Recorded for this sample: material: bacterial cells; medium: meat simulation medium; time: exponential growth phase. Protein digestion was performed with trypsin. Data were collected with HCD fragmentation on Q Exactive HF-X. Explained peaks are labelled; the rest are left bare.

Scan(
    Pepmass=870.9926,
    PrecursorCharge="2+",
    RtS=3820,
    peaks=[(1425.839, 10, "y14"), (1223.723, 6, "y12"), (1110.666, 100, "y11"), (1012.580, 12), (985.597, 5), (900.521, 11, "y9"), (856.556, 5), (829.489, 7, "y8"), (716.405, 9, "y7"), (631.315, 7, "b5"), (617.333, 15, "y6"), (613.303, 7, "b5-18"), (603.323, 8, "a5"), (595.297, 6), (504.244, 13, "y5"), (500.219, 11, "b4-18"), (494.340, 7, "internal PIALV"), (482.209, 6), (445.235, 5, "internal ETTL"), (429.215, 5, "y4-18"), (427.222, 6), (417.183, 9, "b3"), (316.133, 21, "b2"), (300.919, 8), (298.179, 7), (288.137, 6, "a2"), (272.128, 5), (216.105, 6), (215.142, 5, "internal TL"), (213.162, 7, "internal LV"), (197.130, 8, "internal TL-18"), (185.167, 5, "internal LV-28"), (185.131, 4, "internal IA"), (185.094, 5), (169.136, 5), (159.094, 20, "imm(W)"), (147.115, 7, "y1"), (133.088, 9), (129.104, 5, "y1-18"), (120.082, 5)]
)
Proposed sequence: WETTLPIALVIGNEGK, probability 99%
Elemental formula: C80H129N19O24
Error: +14.3 ppm
Matched intensity: 78%
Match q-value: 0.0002
Observed mass: 1739.971 Da
Order not shown by the fragments: W1-E2, P6-I7, G12-G15